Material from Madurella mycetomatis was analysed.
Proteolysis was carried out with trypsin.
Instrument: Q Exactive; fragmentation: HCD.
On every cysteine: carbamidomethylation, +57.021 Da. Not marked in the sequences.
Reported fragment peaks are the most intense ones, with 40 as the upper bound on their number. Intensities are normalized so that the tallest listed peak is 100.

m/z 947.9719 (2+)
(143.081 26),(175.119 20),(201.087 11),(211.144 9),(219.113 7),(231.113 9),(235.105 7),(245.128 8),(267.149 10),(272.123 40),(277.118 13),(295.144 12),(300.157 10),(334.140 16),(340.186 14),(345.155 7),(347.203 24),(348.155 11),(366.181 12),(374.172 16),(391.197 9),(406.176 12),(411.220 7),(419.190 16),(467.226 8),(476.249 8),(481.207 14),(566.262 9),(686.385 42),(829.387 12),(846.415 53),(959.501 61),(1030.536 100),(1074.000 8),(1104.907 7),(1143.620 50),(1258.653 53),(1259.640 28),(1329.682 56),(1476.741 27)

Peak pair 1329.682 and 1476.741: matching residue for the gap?
Here the gap is 147.059, a match for phenylalanine (F) with its residue mass of 147.068.

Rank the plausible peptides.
{"AAEFFADIALCPLEATR": "99%"}

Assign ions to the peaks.
143.081 b2, 175.119 y1, 201.087 internal AE, 211.144 internal PL, 219.113 internal FA, 267.149 internal FF-CO, 272.123 b3, 277.118 internal EF, 295.144 internal FF, 300.157 internal ADI, 334.140 internal FAD, 340.186 internal PLE, 347.203 y3, 348.155 internal AEF, 366.181 internal FFA, 391.197 a4, 419.190 b4, 476.249 y4, 481.207 internal FFAD, 566.262 b5, 686.385 y6, 829.387 y7-NH3, 846.415 y7, 959.501 y8, 1030.536 y9, 1143.620 y10, 1258.653 y11, 1329.682 y12, 1476.741 y13